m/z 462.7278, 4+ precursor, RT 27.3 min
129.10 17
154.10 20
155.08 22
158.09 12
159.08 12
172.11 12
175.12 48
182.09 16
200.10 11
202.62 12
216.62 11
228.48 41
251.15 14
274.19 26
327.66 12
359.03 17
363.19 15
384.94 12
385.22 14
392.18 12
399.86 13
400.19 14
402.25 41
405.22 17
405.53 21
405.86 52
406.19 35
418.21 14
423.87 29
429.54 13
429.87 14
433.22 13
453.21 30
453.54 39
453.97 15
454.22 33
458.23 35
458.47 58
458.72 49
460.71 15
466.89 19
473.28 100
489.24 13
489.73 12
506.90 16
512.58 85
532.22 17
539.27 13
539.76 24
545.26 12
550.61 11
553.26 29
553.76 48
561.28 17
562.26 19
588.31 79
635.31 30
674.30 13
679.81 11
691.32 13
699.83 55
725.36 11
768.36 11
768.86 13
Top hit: QALHEMREQHDAQVR
P(correct): 99%
Calculated monoisotopic mass: 1846.8857 Da; Intensity explained: 62%; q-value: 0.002; Protein match: Lamin-B1 (LMNB1, P20700); Organism: Homo sapiens; Cleavage: one end was not made by the enzyme; Stretches of unproven order: Q1-A2, M6-Q9
Matched peaks: 158.09 (y1-NH3), 172.11 (a2), 175.12 (y1), 182.09 (b2-H2O), 200.10 (b2), 216.62 (b4-H2O^2), 251.15 (internal-LH), 274.19 (y2), 363.19 (y6^2), 385.22 (y3-NH3), 402.25 (y3), 418.21 (y7-H2O^2), 423.87 (y10^3), 433.22 (b4-NH3), 458.23 (precursor-H2O^4), 458.47 (precursor-NH3^4), 458.72 (precursor-NH3^4 13C), 466.89 (y11^3), 473.28 (y4), 489.24 (b8-H2O^2), 489.73 (b8-NH3^2), 512.58 (y12^3), 553.26 (b9-H2O^2), 553.76 (b9-NH3^2), 561.28 (b5-H2O), 562.26 (b9^2), 588.31 (y5), 635.31 (y10^2), 679.81 (b11-NH3^2), 691.32 (y11-NH3^2), 699.83 (y11^2), 725.36 (y6), 768.36 (y12^2), 768.86 (y12^2 13C)

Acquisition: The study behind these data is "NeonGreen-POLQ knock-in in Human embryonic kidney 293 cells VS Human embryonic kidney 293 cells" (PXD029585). Species sampled: Homo sapiens. The proteins underwent trypsin digestion. Fragmentation: HCD; instrument: Orbitrap Exploris 480.